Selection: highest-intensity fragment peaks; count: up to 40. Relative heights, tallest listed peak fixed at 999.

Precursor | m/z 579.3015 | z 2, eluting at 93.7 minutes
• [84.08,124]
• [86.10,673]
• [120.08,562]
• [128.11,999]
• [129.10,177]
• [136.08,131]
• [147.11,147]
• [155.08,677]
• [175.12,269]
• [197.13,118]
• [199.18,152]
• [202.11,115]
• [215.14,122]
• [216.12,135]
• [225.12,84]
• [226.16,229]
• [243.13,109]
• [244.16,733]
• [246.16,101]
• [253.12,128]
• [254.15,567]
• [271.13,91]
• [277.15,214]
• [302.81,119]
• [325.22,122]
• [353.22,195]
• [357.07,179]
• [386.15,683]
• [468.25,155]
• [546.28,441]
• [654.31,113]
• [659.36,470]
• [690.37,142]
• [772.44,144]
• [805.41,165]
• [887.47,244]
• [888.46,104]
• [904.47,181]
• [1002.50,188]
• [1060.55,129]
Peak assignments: 175.12 [y1]; 246.16 [y2]; 546.28 [y4]; 659.36 [y5]; 772.44 [y6]; 887.47 [y7]; 1002.50 [y8]; 271.13 [b2]; 386.15 [b3]; 253.12 [b2-H2O]; 128.11 [a1]; 243.13 [a2]; 86.10 [immonium L/I]
Rank 1: (ac)-LDDLINWAR, high, 85%
Mods: acetylation on the N-terminus
Chemical formula: C52H80N14O16
Mass error: +0.7 ppm
Matched intensity: 44%
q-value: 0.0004
Protein: NADH dehydrogenase [ubiquinone] iron-sulfur protein 7, mitochondrial (Ndufs7, Q9DC70)
Protein positions: 78-86
Protein's organism: Mus musculus
Residues the ladder does not order: N6-W7

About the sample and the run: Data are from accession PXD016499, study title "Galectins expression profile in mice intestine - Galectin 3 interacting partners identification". The specimen is from Mus musculus. Digest: trypsin. Ion dissociation was performed by HCD.